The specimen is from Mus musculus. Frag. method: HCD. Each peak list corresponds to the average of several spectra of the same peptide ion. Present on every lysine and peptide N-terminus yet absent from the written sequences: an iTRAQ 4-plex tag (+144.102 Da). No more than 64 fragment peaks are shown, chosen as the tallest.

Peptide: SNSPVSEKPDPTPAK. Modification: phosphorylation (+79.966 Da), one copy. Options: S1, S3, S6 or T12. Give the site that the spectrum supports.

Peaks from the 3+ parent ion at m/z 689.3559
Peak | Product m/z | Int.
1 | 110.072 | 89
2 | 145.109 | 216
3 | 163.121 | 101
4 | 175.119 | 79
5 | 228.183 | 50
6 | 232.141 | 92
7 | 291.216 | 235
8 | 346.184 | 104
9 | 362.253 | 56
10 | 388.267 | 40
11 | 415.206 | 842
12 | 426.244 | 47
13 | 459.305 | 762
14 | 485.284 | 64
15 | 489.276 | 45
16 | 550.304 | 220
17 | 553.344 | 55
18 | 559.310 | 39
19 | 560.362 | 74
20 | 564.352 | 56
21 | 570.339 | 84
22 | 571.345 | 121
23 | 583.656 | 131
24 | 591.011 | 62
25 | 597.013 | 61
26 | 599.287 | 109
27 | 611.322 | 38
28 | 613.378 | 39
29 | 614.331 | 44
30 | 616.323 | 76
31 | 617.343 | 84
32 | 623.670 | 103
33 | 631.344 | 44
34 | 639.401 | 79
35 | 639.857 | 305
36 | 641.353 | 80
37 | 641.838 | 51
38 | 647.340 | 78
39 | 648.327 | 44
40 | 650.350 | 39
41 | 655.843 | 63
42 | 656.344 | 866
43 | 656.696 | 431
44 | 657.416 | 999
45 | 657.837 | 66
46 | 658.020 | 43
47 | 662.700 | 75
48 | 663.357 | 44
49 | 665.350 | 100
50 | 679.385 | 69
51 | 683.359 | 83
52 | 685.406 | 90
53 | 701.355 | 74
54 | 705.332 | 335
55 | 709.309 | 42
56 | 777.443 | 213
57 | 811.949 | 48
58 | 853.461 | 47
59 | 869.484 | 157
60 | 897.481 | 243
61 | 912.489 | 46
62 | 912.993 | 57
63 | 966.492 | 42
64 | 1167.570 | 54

The peptide is SNS(+79.97)PVSEKPDPTPAK; the site is S3. Placement on S3 fits b1 at 232.141 and b2 at 346.184; placement on S1 does not. For y10 2+ at 679.385, b5 at 709.309 and y12 2+ at 777.443, S3 gives a match and placement on S6 gives none. y5 at 657.416, b10 2+ at 705.332 and y12 2+ at 777.443 will fit S3 but will not fit T12.

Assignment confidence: 99%
Fragment matches: 291.216: y1; 362.253: y2; 459.305: y3; 560.362: y4; 657.416: y5; 869.484: y7; 571.345: y8 2+; 679.385: y10 2+; 777.443: y12 2+; 232.141: b1; 346.184: b2; 709.309: b5; 599.287: b8 2+; 705.332: b10 2+; 639.401: y5-H2O; 426.244: y7-H2O 2+; 811.949: y13-H3PO4 2+; 415.206: b3-H3PO4; 611.322: b5-H3PO4; 550.304: b8-H3PO4 2+; 656.344: b10-H3PO4 2+; 656.696: prec-H3PO4 3+; 683.359: prec-H2O 3+; 485.284: internal KPD; 489.276: internal SEK; 614.331: internal EKPD; 685.406: internal PVSEK; 145.109: whole tag